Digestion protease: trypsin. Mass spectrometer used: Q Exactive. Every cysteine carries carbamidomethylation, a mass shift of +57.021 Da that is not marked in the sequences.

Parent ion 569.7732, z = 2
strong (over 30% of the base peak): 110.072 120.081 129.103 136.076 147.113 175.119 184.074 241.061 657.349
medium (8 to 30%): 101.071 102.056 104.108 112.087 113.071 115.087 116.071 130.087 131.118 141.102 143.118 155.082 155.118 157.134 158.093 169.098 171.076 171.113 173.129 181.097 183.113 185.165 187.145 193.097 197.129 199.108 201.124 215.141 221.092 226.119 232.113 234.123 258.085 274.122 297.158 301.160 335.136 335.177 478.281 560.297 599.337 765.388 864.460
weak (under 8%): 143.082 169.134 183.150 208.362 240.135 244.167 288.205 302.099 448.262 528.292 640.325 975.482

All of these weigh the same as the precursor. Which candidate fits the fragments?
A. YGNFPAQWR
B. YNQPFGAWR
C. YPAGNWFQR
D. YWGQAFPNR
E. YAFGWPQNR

Option A. Match counts for b and y ions: 6 for A, 2 for B, 2 for C, 2 for D and 2 for E.

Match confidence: 99%
Labelled peaks:
ion	m/z
immonium Y	136.076
immonium F	120.081
y1+	175.119
y5+	657.349
immonium R-NH3	112.087
b3+	335.136
b2+	221.092
y1-NH3+	158.093
internal-PAQ	297.158
immonium Q	101.071
y4+	560.297
a2+	193.097
y8+	975.482
y5-NH3+	640.325